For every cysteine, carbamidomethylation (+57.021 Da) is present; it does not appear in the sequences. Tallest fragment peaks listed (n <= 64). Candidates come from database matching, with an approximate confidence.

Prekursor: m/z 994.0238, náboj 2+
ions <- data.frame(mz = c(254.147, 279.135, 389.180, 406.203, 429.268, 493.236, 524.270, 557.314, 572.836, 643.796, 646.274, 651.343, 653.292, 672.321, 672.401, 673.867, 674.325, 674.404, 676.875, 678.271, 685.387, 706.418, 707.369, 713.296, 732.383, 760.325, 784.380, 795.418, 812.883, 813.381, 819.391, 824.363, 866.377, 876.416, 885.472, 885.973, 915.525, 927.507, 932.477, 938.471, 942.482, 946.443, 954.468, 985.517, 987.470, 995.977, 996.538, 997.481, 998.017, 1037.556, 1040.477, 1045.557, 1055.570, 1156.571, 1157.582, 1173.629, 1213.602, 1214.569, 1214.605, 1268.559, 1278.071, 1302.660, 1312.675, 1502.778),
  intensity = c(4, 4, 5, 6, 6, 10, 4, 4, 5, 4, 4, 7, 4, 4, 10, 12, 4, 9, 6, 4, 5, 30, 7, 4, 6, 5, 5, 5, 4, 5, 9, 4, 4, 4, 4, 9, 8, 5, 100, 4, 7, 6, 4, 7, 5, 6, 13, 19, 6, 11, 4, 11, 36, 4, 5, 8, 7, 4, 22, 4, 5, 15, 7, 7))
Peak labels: 406.203 y4 | 493.236 y5 +S | 707.369 y7 +TL | 932.477 y9 +PQ | 1045.557 y10 +I | 1173.629 y11 +Q | 1302.660 y12 +E | 1502.778 y14 +SL | 685.387 b7 | 942.482 b9 +EQ | 1055.570 b10 +I | 389.180 y4-NH3 | 1037.556 b10-H2O | 985.517 prec-NH3^2
Call: VASVQSLEQIPQTLSSSGR (0.90)
Modified residues: none
Monoisotopic mass: 1986.0382 Da
Mass error: -2.6 ppm
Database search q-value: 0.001
Neutral mass: 1986.033 Da
Cleavage: one end was not made by the enzyme

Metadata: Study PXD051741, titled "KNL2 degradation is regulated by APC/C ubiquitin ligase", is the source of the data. The sample was prepared from Arabidopsis thaliana. Conditions of this sample: extract: IgG bead affinity purification, in-gel tryptic digest. enzyme=trypsin. Tandem mass spectra were obtained on maXis.